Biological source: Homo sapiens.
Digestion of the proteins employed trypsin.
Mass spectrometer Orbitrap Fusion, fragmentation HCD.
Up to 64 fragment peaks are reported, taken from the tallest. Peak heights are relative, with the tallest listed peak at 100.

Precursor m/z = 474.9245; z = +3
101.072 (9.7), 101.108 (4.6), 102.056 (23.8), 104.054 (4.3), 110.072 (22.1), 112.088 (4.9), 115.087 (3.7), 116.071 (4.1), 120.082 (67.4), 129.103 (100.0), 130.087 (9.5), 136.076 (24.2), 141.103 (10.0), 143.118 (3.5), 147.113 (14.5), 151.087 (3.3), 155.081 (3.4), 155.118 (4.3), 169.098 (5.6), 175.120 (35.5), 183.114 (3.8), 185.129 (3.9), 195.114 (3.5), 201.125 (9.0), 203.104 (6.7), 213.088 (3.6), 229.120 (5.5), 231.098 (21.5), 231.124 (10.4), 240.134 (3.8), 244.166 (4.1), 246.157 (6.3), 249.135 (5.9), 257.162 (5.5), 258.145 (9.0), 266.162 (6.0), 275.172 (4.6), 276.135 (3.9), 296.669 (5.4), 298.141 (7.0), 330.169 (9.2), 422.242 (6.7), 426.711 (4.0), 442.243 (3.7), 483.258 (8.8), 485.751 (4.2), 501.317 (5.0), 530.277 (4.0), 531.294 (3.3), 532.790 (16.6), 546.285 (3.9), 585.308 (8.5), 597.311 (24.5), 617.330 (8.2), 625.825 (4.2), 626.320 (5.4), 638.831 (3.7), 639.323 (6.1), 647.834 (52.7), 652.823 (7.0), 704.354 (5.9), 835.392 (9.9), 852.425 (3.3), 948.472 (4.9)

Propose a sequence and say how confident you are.
KTEVLMENFRR (0.99)

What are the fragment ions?
- a1, 101.11
- imm E, 102.06
- imm M, 104.05
- imm R-NH3, 112.09
- imm F, 120.08
- y1, 175.12
- y4^2, 296.67
- internal TEV, 330.17
- y6^2, 426.71
- y7^2, 483.26
- y8^2, 532.79
- y9^2, 597.31
- y10-H2O^2, 638.83
- y10-NH3^2, 639.32
- y10^2, 647.83
- y5-NH3, 704.35
- y6-NH3, 835.39
- y6, 852.43
- y7-NH3, 948.47

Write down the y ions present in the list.
y1, y4, y6, y7, y8, y9 and y10.

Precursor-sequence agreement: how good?
Referenced to the computed m/z of 474.9222, the error is +4.7 ppm.

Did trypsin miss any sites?
The enzyme failed to cut after K1 and R10, giving a count of 2.